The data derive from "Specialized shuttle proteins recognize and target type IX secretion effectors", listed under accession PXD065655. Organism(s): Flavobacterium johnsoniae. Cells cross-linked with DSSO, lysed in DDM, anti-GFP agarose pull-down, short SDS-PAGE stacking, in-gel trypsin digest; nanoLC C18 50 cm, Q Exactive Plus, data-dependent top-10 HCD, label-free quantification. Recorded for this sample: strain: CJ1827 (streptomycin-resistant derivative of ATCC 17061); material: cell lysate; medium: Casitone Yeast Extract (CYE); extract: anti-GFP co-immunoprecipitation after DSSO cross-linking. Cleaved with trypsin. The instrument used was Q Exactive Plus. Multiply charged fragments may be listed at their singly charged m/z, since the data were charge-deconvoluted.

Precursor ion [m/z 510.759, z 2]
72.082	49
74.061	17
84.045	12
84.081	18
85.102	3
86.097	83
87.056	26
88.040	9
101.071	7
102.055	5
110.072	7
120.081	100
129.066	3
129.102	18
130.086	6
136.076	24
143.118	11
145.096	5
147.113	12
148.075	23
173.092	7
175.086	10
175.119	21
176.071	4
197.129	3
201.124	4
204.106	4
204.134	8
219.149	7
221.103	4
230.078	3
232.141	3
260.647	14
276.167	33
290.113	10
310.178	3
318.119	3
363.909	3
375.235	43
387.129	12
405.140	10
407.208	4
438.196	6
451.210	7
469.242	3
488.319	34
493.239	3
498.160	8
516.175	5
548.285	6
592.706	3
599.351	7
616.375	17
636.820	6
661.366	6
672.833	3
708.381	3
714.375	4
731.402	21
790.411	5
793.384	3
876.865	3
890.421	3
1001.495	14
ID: (+27.99)-FNDQLVTR
Conf.: 0.85
Lower-ranked matches: nothing close
Molecular formula: C44H69N13O15
Intensity explained: 68%
Taxon: Flavobacterium johnsoniae
Residues whose order the peaks leave open: none
Peak labels: 72.082 -> immonium V, 74.061 -> immonium T, 84.045 -> immonium Q-NH3, 86.097 -> immonium L/I, 87.056 -> immonium N, 88.040 -> immonium D, 101.071 -> immonium Q, 120.081 -> immonium F, 148.075 -> a1, 175.119 -> y1, 176.071 -> b1, 201.124 -> internal-VT, 230.078 -> internal-ND, 276.167 -> y2, 290.113 -> b2, 375.235 -> y3, 387.129 -> b3-H2O, 405.140 -> b3, 488.319 -> y4, 516.175 -> b4-NH3, 599.351 -> y5-NH3, 616.375 -> y5, 714.375 -> y6-NH3, 731.402 -> y6